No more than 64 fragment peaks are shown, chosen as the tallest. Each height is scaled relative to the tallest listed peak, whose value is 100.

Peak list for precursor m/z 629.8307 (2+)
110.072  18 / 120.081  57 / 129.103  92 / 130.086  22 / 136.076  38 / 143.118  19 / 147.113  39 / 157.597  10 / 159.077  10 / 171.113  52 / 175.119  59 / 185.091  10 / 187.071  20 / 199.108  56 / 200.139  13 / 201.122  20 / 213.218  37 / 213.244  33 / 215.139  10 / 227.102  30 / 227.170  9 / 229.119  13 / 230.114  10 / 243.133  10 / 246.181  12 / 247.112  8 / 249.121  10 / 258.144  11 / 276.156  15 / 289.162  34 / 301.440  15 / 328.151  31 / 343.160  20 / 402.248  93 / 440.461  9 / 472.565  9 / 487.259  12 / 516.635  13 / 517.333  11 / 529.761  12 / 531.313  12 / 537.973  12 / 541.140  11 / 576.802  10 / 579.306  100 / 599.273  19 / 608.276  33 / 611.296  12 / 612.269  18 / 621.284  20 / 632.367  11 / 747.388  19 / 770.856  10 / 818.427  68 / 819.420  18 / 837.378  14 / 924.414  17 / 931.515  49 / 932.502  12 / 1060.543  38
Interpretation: TPEIADDLKEK
Conf.: 0.99
Not ruled out: none
PTMs: none | Molecular formula: C54H91N13O21 | Mass error: +1.3 ppm | Matched intensity: 41% | Cleavages seen: 9 of 10 | Source protein: Prostaglandin D2 synthase b, tandem duplicate 2 precursor (ptgdsb.2, Q0P4C2) | Location: 146-156 | Taxon: Danio rerio | Observed mass: 1257.647 Da | Residues the ladder does not order: L8-K9
Peaks accounted for: y1-H2O = 129.10 | y1-NH3 = 130.09 | y1 = 147.11 | a2 = 171.11 | b2 = 199.11 | y2-H2O = 258.14 | y2 = 276.16 | b3 = 328.15 | y4 = 517.33 | y10^2 = 579.31 | y5 = 632.37 | y6 = 747.39 | y7 = 818.43 | y8 = 931.52 | y9 = 1060.54

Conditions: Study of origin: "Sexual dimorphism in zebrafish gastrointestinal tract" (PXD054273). The biological source of the sample is Danio rerio. The sample: material: gastrointestinal tract. For digestion, trypsin was used. Instrument and fragmentation method: Q Exactive HF, HCD.